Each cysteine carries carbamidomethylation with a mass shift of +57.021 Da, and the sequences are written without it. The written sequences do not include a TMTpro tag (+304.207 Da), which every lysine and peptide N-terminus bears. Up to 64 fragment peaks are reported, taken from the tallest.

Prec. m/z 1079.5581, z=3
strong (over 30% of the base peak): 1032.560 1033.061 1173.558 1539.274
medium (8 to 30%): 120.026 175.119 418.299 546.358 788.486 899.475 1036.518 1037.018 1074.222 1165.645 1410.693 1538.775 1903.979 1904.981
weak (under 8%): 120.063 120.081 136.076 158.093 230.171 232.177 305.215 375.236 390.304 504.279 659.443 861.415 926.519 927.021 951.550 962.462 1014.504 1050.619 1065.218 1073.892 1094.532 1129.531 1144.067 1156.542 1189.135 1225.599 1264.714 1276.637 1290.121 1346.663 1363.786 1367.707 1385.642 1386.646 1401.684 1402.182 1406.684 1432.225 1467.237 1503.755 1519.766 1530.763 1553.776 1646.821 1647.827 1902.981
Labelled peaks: 120.081 is imm(F); 136.076 is imm(Y); 158.093 is y(1)-NH3; 175.119 is y(1); 305.215 is whole tag; 375.236 is y(3); 390.304 is a(1); 418.299 is b(1); 504.279 is y(4); 546.358 is b(2); 659.443 is b(3); 788.486 is b(4); 861.415 is y(7); 926.519 is b(13)(2+); 927.021 is b(13)(2+) M+1; 951.550 is b(5); 962.462 is y(8); 1032.560 is b(15)(2+); 1033.061 is b(15)(2+) M+1; 1036.518 is y(18)(2+); 1050.619 is b(6); 1073.892 is precursor-NH3(3+); 1074.222 is precursor-NH3(3+) M+1; 1156.542 is y(10)-NH3; 1165.645 is b(7); 1173.558 is y(10); 1264.714 is b(8); 1363.786 is b(9); 1385.642 is y(12); 1386.646 is y(12) M+1; 1401.684 is y(24)-NH3(2+); 1402.182 is y(24)-NH3(2+) M+1
Hits:
* LQLEYVDVVFANRPDPNTPMEETVR: 99%
Molecular formula: C137[13C]7H227N35[15N]2O45S
Theoretical neutral mass: 3235.6508 Da
Backbone bonds with an ion: 16 of 24
Source protein: Voltage-gated potassium channel subunit beta-2 (Kcnab2, P62482)
Species: Mus musculus
Precursor neutral mass: 3235.652 Da

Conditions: Source species: Mus musculus. Recorded for this sample: extract: streptavidin-enriched biotinylated proteins; fraction: fraction 6. Proteolysis: trypsin. Fragmentation was carried out by HCD.